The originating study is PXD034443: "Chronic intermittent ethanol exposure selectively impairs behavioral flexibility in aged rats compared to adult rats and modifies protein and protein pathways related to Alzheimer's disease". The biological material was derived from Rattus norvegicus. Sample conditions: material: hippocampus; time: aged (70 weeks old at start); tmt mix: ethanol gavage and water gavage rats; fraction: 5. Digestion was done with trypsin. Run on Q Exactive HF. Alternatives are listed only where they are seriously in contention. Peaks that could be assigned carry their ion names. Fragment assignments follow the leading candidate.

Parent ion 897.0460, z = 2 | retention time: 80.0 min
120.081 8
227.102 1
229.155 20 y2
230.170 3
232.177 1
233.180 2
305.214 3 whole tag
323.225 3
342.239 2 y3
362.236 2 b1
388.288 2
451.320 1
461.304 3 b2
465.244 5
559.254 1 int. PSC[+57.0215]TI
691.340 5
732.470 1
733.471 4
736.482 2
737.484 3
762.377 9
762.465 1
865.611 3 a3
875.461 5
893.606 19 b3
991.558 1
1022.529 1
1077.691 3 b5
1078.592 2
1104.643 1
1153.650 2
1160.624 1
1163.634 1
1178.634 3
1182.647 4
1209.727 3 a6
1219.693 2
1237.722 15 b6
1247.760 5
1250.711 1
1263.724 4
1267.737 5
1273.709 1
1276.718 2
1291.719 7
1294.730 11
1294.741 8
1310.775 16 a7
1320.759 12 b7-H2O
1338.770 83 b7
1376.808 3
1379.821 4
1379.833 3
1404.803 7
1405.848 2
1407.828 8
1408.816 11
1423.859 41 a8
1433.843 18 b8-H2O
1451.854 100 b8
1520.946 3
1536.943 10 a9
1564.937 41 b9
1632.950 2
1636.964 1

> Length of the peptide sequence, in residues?
Length: 11 residues.

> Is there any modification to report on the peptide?
Yes, as follows: a TMTpro tag on the N-terminus, a TMTpro tag on K3 and carbamidomethylation on C6.

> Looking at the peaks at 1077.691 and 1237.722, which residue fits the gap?
The observed gap, 160.031, agrees with the residue mass of cysteine (C) with carbamidomethylation, 160.031.

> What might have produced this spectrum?
[+304.2071]-GVK[+304.2071]PSC[+57.0215]TIIPL (99%)

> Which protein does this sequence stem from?
Fatty acid synthase (Fasn, P12785), residues 774 to 784.

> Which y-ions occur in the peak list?
y2 and y3.

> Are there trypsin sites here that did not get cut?
None.

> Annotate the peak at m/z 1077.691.
The annotation at m/z 1077.691 is b5, which stands for the first 5 residues (GVKPS), charge 1+.